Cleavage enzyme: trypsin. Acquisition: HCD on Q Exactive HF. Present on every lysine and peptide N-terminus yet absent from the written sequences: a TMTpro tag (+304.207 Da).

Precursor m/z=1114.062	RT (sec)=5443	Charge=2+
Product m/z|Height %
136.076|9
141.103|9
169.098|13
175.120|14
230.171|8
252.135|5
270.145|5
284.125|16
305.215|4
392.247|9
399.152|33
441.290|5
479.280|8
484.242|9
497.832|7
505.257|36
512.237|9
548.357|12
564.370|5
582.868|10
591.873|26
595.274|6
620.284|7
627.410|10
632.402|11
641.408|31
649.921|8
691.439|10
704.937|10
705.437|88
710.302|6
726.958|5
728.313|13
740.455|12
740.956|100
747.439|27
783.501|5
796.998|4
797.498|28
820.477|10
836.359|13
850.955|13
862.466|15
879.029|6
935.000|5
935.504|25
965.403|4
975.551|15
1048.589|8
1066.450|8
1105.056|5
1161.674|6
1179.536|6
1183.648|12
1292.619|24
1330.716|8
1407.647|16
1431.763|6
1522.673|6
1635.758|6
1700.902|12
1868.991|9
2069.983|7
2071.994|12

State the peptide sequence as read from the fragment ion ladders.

The neutral mass is 2226.109 Da for the 2+ precursor at m/z 1114.062.

y series, read from the C-terminus, starting from water plus a proton (19.018):
y1 175.120: +156.102 = R
y? 505.257: +330.137 = an unresolved gap
y? 620.284: +115.027 = D
y? 836.359: +216.075 = a mass that would fit C + L/I, or D + T, or E + S
y? 965.403: +129.044 = E
y? 1066.450: +101.047 = T
y? 1179.536: +113.086 = L/I
y? 1292.619: +113.083 = L/I
y? 1407.647: +115.028 = D
y? 1522.673: +115.026 = D
y? 1635.758: +113.085 = L/I
Step from the final y ion to the whole peptide (MH+): 591.36 = a mass that would fit M + R, after taking off the terminal +304.21

b series, read from the N-terminus, starting from a proton (1.007):
b1 392.247: +391.240 = S with the terminal +304.21
b2 479.280: +87.033 = S
b? 820.477: +341.197 = an unresolved gap
b? 935.504: +115.027 = D
b? 1048.589: +113.085 = L/I
b? 1161.674: +113.085 = L/I

Joining the ladders at b 479.280 and y 1635.758: 113.09 = L/I

Combined: SSLLDDLLTE[gap 216.075]D[gap 330.137]R. These steps give only the mass of each gap. L = Leu or Ile.

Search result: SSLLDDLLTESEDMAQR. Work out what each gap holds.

216.075: SE, 216.075 by calculation
330.137: MAQ, 330.136 by calculation
Calculated mass 2226.101 Da; observed 2226.109 Da.

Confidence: secure
Explained peaks: 175.12 is y1; 505.26 is y4; 620.28 is y5; 836.36 is y7; 965.40 is y8; 1066.45 is y9; 1179.54 is y10; 1292.62 is y11; 1407.65 is y12; 1522.67 is y13; 1635.76 is y14; 392.25 is b1; 479.28 is b2; 820.48 is b5; 935.50 is b6; 1048.59 is b7; 1161.67 is b8; 564.37 is a3; 1105.06 is parent-H2O(2+); 305.22 is whole tag